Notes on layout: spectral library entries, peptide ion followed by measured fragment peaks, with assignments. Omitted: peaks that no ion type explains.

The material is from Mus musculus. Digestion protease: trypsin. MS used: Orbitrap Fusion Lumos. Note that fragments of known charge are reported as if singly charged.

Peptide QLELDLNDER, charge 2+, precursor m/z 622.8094
1003.47 (100) "y8" | 761.34 (94) "y6" | 874.42 (78) "y7" | 646.31 (39) "y5"
304.16 (25) "y2" | 214.15 (25) "a2" | 354.17 (25) "b3-NH3" | 533.23 (24) "y4"
242.15 (17) "b2" | 225.12 (16) "b2-NH3" | 923.45 (14) "b8-H2O" | 224.14 (11) "b2-H2O"
175.12 (7) "y1" | 582.28 (6) "b5-NH3" | 985.46 (5) "y8-H2O"
Assignment confidence: secure

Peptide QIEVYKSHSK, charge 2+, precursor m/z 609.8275
977.50 (100) "y8" | 242.15 (21) "b2" | 959.49 (12) "y8-H2O" | 1090.58 (11) "y9"
371.19 (8) "b3" | 343.20 (5) "a3" | 601.32 (3) "parent-NH3²⁺" | 110.07 (3) "Imm-H"
129.10 (3) "y1-H2O" | 136.08 (2) "Imm-Y" | 147.11 (2) "y1"
Assignment confidence: secure

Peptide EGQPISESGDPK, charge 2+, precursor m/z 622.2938
929.45 (100) "y9" | 719.32 (26) "y7" | 297.12 (16) "b3-H2O" | 244.16 (15) "y2"
315.13 (13) "b3" | 186.09 (6) "int(GQ)" | 832.40 (4) "y8" | 503.25 (4) "y5"
394.17 (3) "b4-H2O" | 169.06 (3) "b2-H2O" | 632.29 (3) "y6" | 507.26 (2) "b5-H2O"
Assignment confidence: secure